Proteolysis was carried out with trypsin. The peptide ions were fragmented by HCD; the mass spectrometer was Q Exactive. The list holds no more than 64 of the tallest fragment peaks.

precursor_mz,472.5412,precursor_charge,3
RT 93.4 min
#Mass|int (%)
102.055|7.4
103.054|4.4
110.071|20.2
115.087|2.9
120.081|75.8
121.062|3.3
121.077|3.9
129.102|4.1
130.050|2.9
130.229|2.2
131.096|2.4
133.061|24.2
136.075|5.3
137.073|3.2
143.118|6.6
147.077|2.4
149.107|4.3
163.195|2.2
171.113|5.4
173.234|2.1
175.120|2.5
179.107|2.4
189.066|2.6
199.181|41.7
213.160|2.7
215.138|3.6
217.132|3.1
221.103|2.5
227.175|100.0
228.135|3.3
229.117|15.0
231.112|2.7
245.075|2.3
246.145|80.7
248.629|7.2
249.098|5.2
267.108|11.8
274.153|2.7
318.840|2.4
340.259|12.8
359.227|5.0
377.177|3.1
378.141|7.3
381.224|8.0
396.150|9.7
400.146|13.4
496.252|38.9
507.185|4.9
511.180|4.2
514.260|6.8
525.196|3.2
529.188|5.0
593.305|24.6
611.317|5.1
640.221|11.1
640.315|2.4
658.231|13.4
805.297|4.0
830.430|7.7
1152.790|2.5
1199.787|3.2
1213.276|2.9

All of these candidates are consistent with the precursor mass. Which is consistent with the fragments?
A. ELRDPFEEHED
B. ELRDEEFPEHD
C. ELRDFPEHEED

Best fit: A
Matched fragment ions of the b and y series: 6 for A, 2 for B and 4 for C.

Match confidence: 99%
What each peak is: a1+ (102.055), immonium H (110.071), immonium F (120.081), a2+ (215.138), y2-H2O+ (245.075), b4-H2O++ (248.629), EEH-H2O internal (378.141), b3-H2O+ (381.224), EEH internal (396.150), y3+ (400.146), b4-H2O+ (496.252), y4-H2O+ (511.180), b4+ (514.260), EEHE internal (525.196), y4+ (529.188), b5-H2O+ (593.305), b5+ (611.317), y5-H2O+ (640.221), y5+ (658.231), y6+ (805.297)